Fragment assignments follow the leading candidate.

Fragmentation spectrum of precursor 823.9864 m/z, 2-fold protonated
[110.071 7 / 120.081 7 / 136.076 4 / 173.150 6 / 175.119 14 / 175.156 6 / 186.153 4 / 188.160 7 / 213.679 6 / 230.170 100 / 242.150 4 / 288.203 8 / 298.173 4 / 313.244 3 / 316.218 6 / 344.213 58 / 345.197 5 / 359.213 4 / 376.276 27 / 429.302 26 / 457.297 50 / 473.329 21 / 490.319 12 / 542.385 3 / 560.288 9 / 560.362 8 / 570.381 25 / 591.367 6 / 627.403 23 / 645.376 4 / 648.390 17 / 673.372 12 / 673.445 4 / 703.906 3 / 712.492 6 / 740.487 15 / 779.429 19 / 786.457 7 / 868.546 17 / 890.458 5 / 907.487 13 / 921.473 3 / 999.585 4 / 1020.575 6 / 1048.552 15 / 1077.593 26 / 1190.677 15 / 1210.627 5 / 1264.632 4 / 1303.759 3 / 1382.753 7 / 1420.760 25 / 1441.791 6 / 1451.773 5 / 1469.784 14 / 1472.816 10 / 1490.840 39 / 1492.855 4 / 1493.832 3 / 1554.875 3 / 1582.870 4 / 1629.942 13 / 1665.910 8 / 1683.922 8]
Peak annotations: y1+ +K(tmt) (376.276); y2+ +N (490.319); y3+ +T (591.367); y4+ +G (648.390); y5+ +M (779.429); y6+ +Q (907.487); y7+ +L (1020.575); y8+ +G (1077.593); y9+ +I (1190.677); y10+ +I (1303.759); b1+ +(tmt)-N (344.213); b2+ +I (457.297); b3+ +I (570.381); b4+ +G (627.403); b5+ +L (740.487); b6+ +Q (868.546); b7+ +M (999.585); y6-NH3+ (890.458); a1+ (316.218); a2+ (429.302); a3+ (542.385); a5+ (712.492); int(LQ) (242.150); intact tag (230.170)
Peptide call: (tmt)-NIIGLQMGTNK(tmt) (high)
Calculated monoisotopic mass: 1645.9591 Da
Share of listed intensity explained: 59%
Protein match: Calponin-1 (CNN1, P51911)
Position in protein: 162-172
Organism: Homo sapiens
Precursor neutral mass: 1645.958 Da
Order not fixed by the main ion series: none

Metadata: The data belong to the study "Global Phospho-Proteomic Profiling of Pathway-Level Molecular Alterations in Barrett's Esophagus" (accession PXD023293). The biological material was derived from Homo sapiens. Sample conditions: material: esophageal biopsy; multiplexed: Barrett's esophagus, paired adjacent normal and non-Barrett's control biopsies. Enzyme: trypsin. Data were collected on Q Exactive HF-X. Fragment m/z values are singly charged equivalents where a charge could be assigned, and as recorded otherwise.